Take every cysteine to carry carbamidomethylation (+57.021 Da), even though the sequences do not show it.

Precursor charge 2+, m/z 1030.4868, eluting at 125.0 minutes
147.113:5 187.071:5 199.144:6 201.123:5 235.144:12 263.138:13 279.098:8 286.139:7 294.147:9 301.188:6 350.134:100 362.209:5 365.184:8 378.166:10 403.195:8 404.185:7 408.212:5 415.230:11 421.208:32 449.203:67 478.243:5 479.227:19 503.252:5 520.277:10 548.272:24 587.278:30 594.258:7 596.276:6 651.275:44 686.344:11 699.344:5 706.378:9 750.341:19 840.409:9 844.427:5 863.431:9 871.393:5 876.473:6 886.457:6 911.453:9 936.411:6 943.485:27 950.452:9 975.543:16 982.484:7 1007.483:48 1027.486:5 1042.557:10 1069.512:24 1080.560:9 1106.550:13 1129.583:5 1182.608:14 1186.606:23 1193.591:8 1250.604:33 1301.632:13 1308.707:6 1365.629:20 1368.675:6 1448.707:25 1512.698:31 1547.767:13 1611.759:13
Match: ADYVVFN[+0.9840]GSVGSLVGDNAM[+15.9949]K, almost certain, 99%
Modifications: deamidation on N7 and oxidation on M19; Elemental formula: C89H138N22O32S; Mass error: +1.1 ppm; Matched intensity: 81%; Bond coverage: 18 of 19; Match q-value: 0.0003; Protein match: Copper-containing nitrite reductase (B9G79_06270, A0A1Z3N6X4); Residues: 213-232; Species: Bdellovibrio bacteriovorus
What each peak is: 147.113 is y_1 | 187.071 is b_2 | 199.144 is int VV | 201.123 is int SL | 235.144 is int YV-CO | 263.138 is int YV | 279.098 is int DY | 294.147 is y_2 | 301.188 is y_3-CH4SO | 350.134 is b_3 | 362.209 is int YVV | 365.184 is y_3 | 378.166 is int DYV | 415.230 is y_4-CH4SO | 421.208 is a_4 | 449.203 is b_4 | 479.227 is y_4 | 520.277 is a_5 | 548.272 is b_5 | 587.278 is y_6-CH4SO | 594.258 is y_5 | 651.275 is y_6 | 686.344 is y_7-CH4SO | 750.341 is y_7 | 863.431 is y_8 | 886.457 is y_9-CH4SO | 936.411 is b_9-H2O | 943.485 is y_10-CH4SO | 950.452 is y_9 | 1007.483 is y_10 | 1042.557 is y_11-CH4SO | 1106.550 is y_11 | 1129.583 is y_12-CH4SO | 1186.606 is y_13-CH4SO | 1193.591 is y_12 | 1250.604 is y_13 | 1301.632 is y_14-CH4SO | 1365.629 is y_14 | 1448.707 is b_15-H2O | 1512.698 is y_15 | 1547.767 is y_16-CH4SO | 1611.759 is y_16

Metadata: Digestion protease: trypsin. Fragmentation type: HCD.